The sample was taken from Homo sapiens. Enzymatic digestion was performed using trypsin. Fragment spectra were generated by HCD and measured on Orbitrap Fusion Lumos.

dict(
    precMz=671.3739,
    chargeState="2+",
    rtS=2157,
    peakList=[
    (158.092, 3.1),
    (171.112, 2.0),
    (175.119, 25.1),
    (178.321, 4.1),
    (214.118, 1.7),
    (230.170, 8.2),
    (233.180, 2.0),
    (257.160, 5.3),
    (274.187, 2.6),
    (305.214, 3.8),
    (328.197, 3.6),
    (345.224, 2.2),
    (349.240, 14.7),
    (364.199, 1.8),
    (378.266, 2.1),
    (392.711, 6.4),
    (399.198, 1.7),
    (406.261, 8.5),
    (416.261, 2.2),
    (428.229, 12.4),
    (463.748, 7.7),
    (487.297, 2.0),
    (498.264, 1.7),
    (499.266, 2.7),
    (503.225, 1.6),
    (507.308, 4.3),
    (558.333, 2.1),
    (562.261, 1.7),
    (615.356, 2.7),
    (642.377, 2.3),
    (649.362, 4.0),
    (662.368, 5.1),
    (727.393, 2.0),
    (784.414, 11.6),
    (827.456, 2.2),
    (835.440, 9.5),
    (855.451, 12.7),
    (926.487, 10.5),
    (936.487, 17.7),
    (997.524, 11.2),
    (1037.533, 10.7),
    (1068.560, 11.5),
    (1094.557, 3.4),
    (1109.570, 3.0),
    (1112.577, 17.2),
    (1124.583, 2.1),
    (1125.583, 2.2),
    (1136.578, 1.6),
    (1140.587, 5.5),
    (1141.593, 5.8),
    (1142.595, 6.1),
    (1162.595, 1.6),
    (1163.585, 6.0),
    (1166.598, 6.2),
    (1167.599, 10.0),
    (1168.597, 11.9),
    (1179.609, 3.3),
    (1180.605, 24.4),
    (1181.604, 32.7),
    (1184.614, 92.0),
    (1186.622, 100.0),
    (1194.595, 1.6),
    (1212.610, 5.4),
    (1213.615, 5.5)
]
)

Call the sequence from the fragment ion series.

Neutral precursor mass: 1340.733 Da, from m/z 671.3739 at charge 2+.

y series read C-terminus first; origin at water plus a proton (19.018):
y1 175.119: +156.101 = R
y2 274.187: +99.068 = V
y3 345.224: +71.037 = A
y4 416.261: +71.037 = A
y5 487.297: +71.036 = A
y6 558.333: +71.036 = A
y7 615.356: +57.023 = G
y9 835.440: +220.084 = a mass that would fit G + Y
y10 936.487: +101.047 = T
Final y -> MH+: 405.25 = T with the terminal +304.21

b ladder, starting at 1.007 for a proton, read from the N-terminus:
b1 406.261: +405.254 = T with the terminal +304.21
b2 507.308: +101.047 = T
b4 727.393: +220.085 = a mass that would fit G + Y
b5 784.414: +57.021 = G
b6 855.451: +71.037 = A
b7 926.487: +71.036 = A
b8 997.524: +71.037 = A
b9 1068.560: +71.036 = A
Subtracting water and the last b ion from MH+: 255.17 = a mass that would fit R + V

Putting the steps together: (+304.21)-TT(220.085 Da)GAAAAVR. This is not a full sequence.

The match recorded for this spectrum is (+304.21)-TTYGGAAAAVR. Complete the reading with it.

The gap of 220.085 is YG, calculated 220.085.
Total: 1340.737 Da calculated, 1340.733 Da from the precursor.

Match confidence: firm, 99%
Explained peaks:
175.119,y1
274.187,y2
345.224,y3
416.261,y4
487.297,y5
558.333,y6
615.356,y7
835.440,y9
936.487,y10
406.261,b1
507.308,b2
727.393,b4
784.414,b5
855.451,b6
926.487,b7
997.524,b8
1068.560,b9
158.092,y1-NH3
257.160,y2-NH3
328.197,y3-NH3
378.266,a1
642.377,a3
827.456,a6
662.368,precursor-H2O 2+
214.118,int. AAA
305.214,tag ion